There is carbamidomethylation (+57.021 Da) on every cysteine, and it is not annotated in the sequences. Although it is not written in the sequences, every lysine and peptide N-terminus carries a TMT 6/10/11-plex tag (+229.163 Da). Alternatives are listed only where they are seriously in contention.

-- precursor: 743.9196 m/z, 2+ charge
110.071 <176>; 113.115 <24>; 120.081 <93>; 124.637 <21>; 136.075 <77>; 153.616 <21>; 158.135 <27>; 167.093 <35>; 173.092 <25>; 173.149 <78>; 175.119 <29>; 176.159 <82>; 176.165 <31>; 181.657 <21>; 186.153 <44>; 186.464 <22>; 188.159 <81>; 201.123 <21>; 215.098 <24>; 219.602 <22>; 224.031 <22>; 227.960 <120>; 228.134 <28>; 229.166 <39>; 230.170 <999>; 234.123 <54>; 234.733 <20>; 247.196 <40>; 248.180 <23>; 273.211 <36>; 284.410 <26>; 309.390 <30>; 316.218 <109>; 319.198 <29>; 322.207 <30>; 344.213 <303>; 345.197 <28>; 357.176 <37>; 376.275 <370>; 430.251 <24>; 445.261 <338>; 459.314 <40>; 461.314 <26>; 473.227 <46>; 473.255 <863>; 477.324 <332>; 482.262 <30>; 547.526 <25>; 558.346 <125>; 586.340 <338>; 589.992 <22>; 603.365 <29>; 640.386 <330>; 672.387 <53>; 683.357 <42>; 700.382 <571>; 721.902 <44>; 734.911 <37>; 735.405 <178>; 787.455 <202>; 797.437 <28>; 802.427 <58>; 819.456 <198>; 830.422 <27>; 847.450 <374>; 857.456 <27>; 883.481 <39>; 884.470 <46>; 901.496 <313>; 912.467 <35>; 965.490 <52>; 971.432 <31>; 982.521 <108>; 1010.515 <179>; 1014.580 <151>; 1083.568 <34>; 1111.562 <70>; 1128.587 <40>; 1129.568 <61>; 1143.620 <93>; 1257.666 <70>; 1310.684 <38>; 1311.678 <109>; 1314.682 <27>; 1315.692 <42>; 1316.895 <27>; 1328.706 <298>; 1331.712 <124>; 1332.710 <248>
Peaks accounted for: 376.275 -> y(1) +K | 477.324 -> y(2) +T | 640.386 -> y(3) +Y | 787.455 -> y(4) +F | 901.496 -> y(5) +N | 1014.580 -> y(6) +I | 1143.620 -> y(7) +E | 344.213 -> b(1) +N | 473.255 -> b(2) +E | 586.340 -> b(3) +I | 700.382 -> b(4) +N | 847.450 -> b(5) +F | 1010.515 -> b(6) +Y | 1111.562 -> b(7) +T | 459.314 -> y(2)-H2O | 883.481 -> y(5)-H2O | 884.470 -> y(5)-NH3 | 683.357 -> b(4)-NH3 | 830.422 -> b(5)-NH3 | 316.218 -> a(1) | 445.261 -> a(2) | 558.346 -> a(3) | 672.387 -> a(4) | 819.456 -> a(5) | 982.521 -> a(6) | 1083.568 -> a(7) | 734.911 -> p-H2O^2 | 735.405 -> p-NH3^2 | 228.134 -> internal-IN | 357.176 -> internal-EIN | 120.081 -> Imm-F | 136.075 -> Imm-Y | 230.170 -> tag ion
Candidates: {"NEINFYTK": "99%"}
Modifications: only the fixed ones
Molecular formula: C63[13C]8H109N13[15N]2O19
Theoretical neutral mass: 1485.8233 Da
Explained intensity: 71%
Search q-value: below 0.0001
Observed mass: 1485.825 Da

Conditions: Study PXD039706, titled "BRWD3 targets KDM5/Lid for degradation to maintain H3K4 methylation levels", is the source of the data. In terms of species, the sample is from Drosophila melanogaster. Sample conditions: material: embryos; time: 18-24 h after egg laying; extract: anti-HA immunoprecipitation; mixed conditions: BRWD3-HA IP and Oregon-R control IP, 3 replicates each. Enzymatic digestion was performed using trypsin. Instrument: Orbitrap Fusion (fragmentation by HCD).